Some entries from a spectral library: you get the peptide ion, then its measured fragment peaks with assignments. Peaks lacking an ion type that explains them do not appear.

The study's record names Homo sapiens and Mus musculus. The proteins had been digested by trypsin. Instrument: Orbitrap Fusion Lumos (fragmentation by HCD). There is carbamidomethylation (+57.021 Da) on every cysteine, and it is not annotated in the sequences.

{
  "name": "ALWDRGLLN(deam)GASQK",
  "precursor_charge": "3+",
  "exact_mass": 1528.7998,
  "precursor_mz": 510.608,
  "msms": [[812.441, 0.14, "b7"], [784.447, 0.05, "a7"], [729.888, 0.06, "y13^2+"], [718.374, 0.07, "y7"], [683.352, 0.08, "b13-H2O^2+"], [673.347, 1.00, "y12^2+"], [664.342, 0.06, "y12-H2O^2+"], [605.289, 0.30, "y6"], [580.307, 0.13, "y11^2+"], [522.794, 0.06, "y10^2+"], [490.263, 0.13, "y5"], [185.129, 0.08, "b2"], [159.092, 0.09, "Imm-W"], [157.134, 0.34, "a2"], [147.113, 0.21, "y1"]]
}
Match probability: 99%

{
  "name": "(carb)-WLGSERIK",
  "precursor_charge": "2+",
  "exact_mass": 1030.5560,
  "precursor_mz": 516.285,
  "msms": [[802.478, 0.56, "y7"], [689.395, 1.00, "y6"], [632.373, 0.10, "y5"], [507.773, 0.17, "prec-NH3^2+"], [486.270, 0.14, "int. SERI"], [401.743, 0.07, "y7^2+"], [343.177, 0.05, "b2"], [260.197, 0.13, "y2"], [230.093, 0.27, "b1"], [202.098, 0.08, "a1"], [159.092, 0.17, "Imm-W"], [147.113, 0.12, "y1"]]
}
Match probability: 90%

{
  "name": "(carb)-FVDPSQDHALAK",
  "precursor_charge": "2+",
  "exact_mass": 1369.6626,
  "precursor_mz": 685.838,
  "msms": [[1180.595, 0.10, "y11"], [1153.528, 0.02, "b10"], [1081.527, 0.48, "y10"], [1063.516, 0.04, "y10-H2O"], [966.500, 1.00, "y9"], [948.490, 0.07, "y9-H2O"], [869.448, 0.15, "y8"], [782.416, 0.07, "y7"], [677.327, 0.04, "prec-NH3^2+"], [654.358, 0.07, "y6"], [636.275, 0.06, "int. PSQDHA"], [590.802, 0.07, "y11^2+"], [565.237, 0.03, "int. PSQDH"], [541.268, 0.24, "y10^2+"], [539.331, 0.10, "y5"], [532.263, 0.03, "y10-H2O^2+"], [483.755, 0.90, "y9^2+"], [475.245, 0.02, "y9-NH3^2+"], [474.749, 0.06, "y9-H2O^2+"], [435.228, 0.05, "y8^2+"], [428.178, 0.03, "int. DPSQ"], [405.178, 0.03, "b3"], [402.272, 0.04, "y4"], [331.235, 0.03, "y3"], [290.150, 0.12, "b2"], [218.150, 0.07, "y2"], [191.082, 0.32, "b1"], [185.092, 0.03, "int. PS"], [163.087, 0.35, "a1"], [147.113, 0.05, "y1"]]
}
Match probability: 85%

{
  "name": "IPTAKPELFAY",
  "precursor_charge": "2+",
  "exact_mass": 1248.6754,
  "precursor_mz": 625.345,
  "msms": [[1136.597, 0.57, "y10"], [1068.607, 0.35, "b10"], [1039.546, 0.76, "y9"], [997.572, 0.74, "b9"], [850.503, 0.38, "b8"], [568.803, 0.92, "y10^2+"], [253.118, 0.81, "y2"], [182.081, 1.00, "y1"]]
}
Match probability: 99%